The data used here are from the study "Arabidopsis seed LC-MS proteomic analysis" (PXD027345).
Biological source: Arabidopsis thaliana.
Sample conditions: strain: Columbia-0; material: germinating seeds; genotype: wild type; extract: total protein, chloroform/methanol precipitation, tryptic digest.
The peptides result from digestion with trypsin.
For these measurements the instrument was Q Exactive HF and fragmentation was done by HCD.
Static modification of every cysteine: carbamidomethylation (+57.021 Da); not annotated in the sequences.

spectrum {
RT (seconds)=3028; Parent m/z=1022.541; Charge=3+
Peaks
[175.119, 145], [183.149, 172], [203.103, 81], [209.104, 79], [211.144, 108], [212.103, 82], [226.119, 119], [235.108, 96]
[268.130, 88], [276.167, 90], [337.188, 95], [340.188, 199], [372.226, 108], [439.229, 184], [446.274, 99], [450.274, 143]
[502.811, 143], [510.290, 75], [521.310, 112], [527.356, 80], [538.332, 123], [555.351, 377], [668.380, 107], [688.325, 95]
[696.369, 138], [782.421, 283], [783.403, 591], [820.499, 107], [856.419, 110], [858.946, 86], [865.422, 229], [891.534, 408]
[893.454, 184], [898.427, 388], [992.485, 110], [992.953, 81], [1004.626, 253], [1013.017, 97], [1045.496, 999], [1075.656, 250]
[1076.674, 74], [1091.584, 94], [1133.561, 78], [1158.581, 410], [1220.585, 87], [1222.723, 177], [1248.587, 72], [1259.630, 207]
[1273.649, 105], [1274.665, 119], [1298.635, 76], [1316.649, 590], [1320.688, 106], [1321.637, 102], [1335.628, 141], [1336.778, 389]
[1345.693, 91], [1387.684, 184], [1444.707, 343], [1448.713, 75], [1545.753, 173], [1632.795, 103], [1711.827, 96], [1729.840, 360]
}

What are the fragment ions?
175.119 -> y1 +R; 276.167 -> y2 +T; 439.229 -> y3 +Y; 696.369 -> y6 +GTV; 783.403 -> y7 +S; 898.427 -> y8 +D; 1045.496 -> y9 +F; 1158.581 -> y10 +I; 1259.630 -> y11 +T; 1316.649 -> y12 +G; 1387.684 -> y13 +A; 1444.707 -> y14 +G; 1545.753 -> y15 +T; 1632.795 -> y16 +S; 1729.840 -> y17 +P; 865.422 -> y17++; 555.351 -> b5; 820.499 -> b8 +PPA; 891.534 -> b9 +A; 446.274 -> b9++; 1004.626 -> b10 +I; 502.811 -> b10++; 1075.656 -> b11 +A; 538.332 -> b11++; 1222.723 -> b12 +F; 1336.778 -> b13 +N; 1298.635 -> y12-H2O; 1711.827 -> y17-H2O; 856.419 -> y17-H2O++; 211.144 -> b2-NH3; 527.356 -> a5; 212.103 -> int NP; 337.188 -> int PPAA; 450.274 -> int PPAAI; 521.310 -> int PPAAIA

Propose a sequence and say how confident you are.
KVVDLPPAAIAFNPSTGAGTIFDSGTVYTR
Conf.: confident, 99%

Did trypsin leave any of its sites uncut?
The missed-cleavage count is 1, with no cut after K1.

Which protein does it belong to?
Eukaryotic aspartyl protease family protein (MOJ9.20, F4K5B9), residues 312 to 341; it is shared, with other genes numbering 2.

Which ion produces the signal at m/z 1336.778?
At m/z 1336.778 the ion is b13, which denotes the first 13 residues (KVVDLPPAAIAFN), charge 1+.

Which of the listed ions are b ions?
b5, b8, b9, b10, b11, b12 and b13.